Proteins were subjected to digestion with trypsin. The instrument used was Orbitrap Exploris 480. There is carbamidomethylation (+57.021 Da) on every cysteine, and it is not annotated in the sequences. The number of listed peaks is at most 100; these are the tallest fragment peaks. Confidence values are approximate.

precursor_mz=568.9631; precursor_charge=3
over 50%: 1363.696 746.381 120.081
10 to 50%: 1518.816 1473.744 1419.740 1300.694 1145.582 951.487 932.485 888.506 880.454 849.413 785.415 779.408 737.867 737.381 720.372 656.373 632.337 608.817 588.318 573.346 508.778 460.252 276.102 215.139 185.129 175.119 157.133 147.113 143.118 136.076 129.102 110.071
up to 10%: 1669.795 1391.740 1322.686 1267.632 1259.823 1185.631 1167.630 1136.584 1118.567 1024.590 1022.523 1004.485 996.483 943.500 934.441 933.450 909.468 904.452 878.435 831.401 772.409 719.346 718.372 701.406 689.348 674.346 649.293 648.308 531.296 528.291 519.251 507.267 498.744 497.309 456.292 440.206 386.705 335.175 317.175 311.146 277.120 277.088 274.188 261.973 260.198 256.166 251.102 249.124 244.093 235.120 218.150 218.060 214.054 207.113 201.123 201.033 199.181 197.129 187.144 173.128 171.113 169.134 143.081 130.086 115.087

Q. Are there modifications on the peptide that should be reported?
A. No, there is none to report.

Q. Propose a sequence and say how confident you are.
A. VADPHEIGNALGPVGMK - 0.99

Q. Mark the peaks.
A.
y1-18	129.10
y6	588.32
y14	1419.74
imm(H)	110.07
y1	147.11
a2	143.12
y7	701.41
y1-17	130.09
y12	1185.63
y5	531.30
y10	943.50
b10	1004.49
b2	171.11
y13	1322.69
b9	933.45
y3	335.18
b6	649.29